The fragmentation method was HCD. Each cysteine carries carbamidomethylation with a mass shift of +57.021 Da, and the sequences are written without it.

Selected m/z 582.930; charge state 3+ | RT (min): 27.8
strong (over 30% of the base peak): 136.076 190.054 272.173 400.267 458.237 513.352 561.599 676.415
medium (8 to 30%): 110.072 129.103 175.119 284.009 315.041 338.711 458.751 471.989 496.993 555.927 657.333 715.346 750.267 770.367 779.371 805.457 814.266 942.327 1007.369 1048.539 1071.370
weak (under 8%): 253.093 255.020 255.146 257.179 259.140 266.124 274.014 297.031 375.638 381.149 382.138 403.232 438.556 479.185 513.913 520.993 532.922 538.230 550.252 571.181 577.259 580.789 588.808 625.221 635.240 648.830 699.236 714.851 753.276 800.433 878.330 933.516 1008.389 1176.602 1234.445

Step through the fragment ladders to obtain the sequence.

The precursor appears at m/z 582.930 with charge 3+; its neutral mass is 1745.768 Da.

Here is the y series, read from the C-terminus and starting from water plus a proton (19.018):
y1 175.119: +156.101 = R
y2 272.173: +97.054 = P
y3 400.267: +128.094 = K
y4 513.352: +113.085 = L/I
y5 676.415: +163.063 = Y
y6 805.457: +129.042 = E
y7 933.516: +128.059 = Q
y8 1048.539: +115.023 = D
y9 1176.602: +128.063 = Q
Subtracting the last y ion from MH+: 570.17 = a gap, not read here

b ions, from the N-terminus, starting at a proton (1.007):
b1 190.054: +189.047 = M(+15.99) with the terminal +42.01
b(n) 571.181: +381.127 = a gap, not read here
b(n) 699.236: +128.055 = Q
b(n) 814.266: +115.030 = D
b(n) 942.327: +128.061 = Q
b(n) 1071.370: +129.043 = E
b(n) 1234.445: +163.075 = Y

Combined: [Acetyl]-M[Oxidation][381.127]QDQEYLKPR. These steps give only the mass of each gap. L = Leu or Ile.

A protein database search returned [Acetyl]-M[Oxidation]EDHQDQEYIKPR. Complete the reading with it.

381.127 = EDH (calculated 381.128)
Peptide mass: 1745.768 Da (calculated).

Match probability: 0.99
Fragment ions: y1 = 175.119; y2 = 272.173; y3 = 400.267; y4 = 513.352; y4++ = 257.179; y5 = 676.415; y5++ = 338.711; y6 = 805.457; y6++ = 403.232; y7 = 933.516; y8 = 1048.539; y9 = 1176.602; y9++ = 588.808; y10++ = 657.333; y10+++ = 438.556; y11++ = 714.851; y12++ = 779.371; b1 = 190.054; b4 = 571.181; b5 = 699.236; b6 = 814.266; b7 = 942.327; b8 = 1071.370; b9 = 1234.445; y2-NH3 = 255.146; y7-NH3++ = 458.751; y12-H2O++ = 770.367; b5-CH4SO = 635.240; b6-CH4SO = 750.267; b7-CH4SO = 878.330; b8-CH4SO = 1007.369; p-CH4SO+++ = 561.599; p-NH3+++ = 577.259; int DH = 253.093; int HQ = 266.124; int DHQ = 381.149; int EDH = 382.138; imm(H) = 110.072; imm(Y) = 136.076